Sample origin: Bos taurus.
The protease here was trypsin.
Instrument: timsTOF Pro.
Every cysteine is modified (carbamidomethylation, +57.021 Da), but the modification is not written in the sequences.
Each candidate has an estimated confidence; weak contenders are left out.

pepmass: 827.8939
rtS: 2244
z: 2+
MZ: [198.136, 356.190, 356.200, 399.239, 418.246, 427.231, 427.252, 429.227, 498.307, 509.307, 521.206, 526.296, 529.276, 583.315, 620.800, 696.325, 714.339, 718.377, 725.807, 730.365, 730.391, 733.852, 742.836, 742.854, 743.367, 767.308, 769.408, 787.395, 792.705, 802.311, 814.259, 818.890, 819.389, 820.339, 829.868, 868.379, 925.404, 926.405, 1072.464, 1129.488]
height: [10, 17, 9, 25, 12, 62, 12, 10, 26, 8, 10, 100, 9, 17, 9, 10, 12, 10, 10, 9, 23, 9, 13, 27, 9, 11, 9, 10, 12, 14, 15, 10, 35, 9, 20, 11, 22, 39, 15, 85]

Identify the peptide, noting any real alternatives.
{"VAGAGAVGFGGDYDGVSR": "99%"}

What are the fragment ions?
{"356.190": "b(5)+", "418.246": "y(4)+", "427.231": "b(6)+", "526.296": "b(7)+", "583.315": "b(8)+", "696.325": "y(6)+", "714.339": "y(15)++", "730.391": "b(9)+", "742.836": "y(16)++", "769.408": "b(10)-H2O+", "787.395": "b(10)+", "818.890": "precursor-H2O++", "819.389": "precursor-NH3++", "868.379": "y(8)+", "925.404": "y(9)+", "1072.464": "y(10)+", "1129.488": "y(11)+"}

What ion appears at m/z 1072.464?
Assignment for m/z 1072.464: y(10)+, i.e. the last 10 residues (FGGDYDGVSR), charge 1+.

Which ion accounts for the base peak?
Assignment for m/z 526.296: b(7)+, i.e. the first 7 residues (VAGAGAV), charge 1+.

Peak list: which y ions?
y4, y6, y8, y9, y10, y11, y15 and y16.

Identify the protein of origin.
Dipeptidase 1 (DPEP1, Q3SZM7), residues 293 to 310.